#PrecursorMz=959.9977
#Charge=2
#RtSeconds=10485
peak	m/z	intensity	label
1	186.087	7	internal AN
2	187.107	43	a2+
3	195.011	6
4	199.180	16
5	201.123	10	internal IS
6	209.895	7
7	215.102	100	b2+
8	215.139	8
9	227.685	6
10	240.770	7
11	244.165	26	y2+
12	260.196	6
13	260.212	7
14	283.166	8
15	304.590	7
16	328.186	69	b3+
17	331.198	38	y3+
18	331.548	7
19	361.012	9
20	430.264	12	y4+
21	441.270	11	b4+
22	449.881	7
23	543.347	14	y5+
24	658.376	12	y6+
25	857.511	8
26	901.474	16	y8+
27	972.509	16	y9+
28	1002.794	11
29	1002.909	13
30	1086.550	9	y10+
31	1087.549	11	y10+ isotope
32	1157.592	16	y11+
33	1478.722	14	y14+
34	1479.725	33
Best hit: DVLISSFANAGWDIVSPK (very strong)
Modified residues: none
Formula: C88H135N21O27
Calculated monoisotopic mass: 1917.9836 Da
Bonds covered: 12 of 17
Protein match: Aspartate aminotransferase (aspC-1, Q8KD15)
Protein's organism: Chlorobaculum tepidum
Residues whose order the peaks leave open: D1-V2, S5-F7, G11-W12, P17-K18

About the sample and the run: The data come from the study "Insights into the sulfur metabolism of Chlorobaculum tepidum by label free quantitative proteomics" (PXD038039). The origin of the sample is Chlorobaculum tepidum TLS. The sample: material: whole cell lysate; time: 20 hours post incubation. Protein cleavage by trypsin. Fragmented using HCD.